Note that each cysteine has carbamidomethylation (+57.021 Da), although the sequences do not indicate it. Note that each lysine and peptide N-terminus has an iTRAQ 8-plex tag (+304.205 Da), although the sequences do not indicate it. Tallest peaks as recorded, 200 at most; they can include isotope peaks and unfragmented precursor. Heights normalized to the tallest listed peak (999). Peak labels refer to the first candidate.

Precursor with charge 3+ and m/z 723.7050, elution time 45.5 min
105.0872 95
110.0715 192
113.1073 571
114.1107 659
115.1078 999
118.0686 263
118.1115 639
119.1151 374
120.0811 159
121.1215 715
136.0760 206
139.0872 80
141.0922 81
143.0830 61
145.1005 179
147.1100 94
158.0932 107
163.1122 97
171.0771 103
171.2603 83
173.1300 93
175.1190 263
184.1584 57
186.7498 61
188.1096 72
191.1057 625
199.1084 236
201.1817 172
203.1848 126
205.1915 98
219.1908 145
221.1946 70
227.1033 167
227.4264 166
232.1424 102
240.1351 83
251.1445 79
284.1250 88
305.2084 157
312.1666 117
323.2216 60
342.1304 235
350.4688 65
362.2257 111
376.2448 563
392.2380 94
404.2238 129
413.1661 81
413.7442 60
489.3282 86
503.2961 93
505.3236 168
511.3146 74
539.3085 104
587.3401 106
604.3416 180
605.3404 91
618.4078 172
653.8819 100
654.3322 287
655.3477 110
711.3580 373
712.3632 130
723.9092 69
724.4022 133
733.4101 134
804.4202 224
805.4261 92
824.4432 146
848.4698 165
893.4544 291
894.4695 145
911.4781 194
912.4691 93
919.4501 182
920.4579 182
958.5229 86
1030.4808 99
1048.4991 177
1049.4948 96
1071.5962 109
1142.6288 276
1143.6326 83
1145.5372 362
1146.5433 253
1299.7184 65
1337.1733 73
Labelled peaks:
175.1190	y(1) +R
232.1424	y(2) +G
404.2238	y(4) +TA
503.2961	y(5) +V
604.3416	y(6) +T
804.4202	y(8) +AE
919.4501	y(9) +D
1048.4991	y(10) +E
1145.5372	y(11) +P
376.2448	b(1) +A
539.3085	b(2) +Y
654.3322	b(3) +D
711.3580	b(4) +G
824.4432	b(5) +L
911.4781	b(6) +S
158.0932	y(1)-NH3
1030.4808	y(10)-H2O
893.4544	b(6)-H2O
511.3146	a(2)
342.1304	int. PED
413.1661	int. PEDA
136.0760	imm. Y
113.1073	tag reporter
114.1107	tag reporter
115.1078	tag reporter
118.1115	tag reporter
119.1151	tag reporter
121.1215	tag reporter
605.3404	y(6) iso1
712.3632	b(4) iso1
805.4261	y(8) iso1
920.4579	y(9) iso1
1049.4948	y(10) iso1
1146.5433	y(11) iso1
Candidate peptides:
  AYDGLSLPEDAETVTAGR (0.99)
Formula: C86[13C]7H149N24[15N]O34
Calculated monoisotopic mass: 2168.0904 Da
Explained intensity: 58%
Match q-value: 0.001
Order taken from the database: A11-E12, T15-A16

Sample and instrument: Sample: Capra hircus. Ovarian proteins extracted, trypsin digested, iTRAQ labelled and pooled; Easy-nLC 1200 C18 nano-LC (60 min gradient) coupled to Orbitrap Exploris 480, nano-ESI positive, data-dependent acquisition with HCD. Conditions of this sample: strain: Anhui white goat; material: ovary; itraq mix: prepubertal and pubertal ovaries. The protease here was trypsin.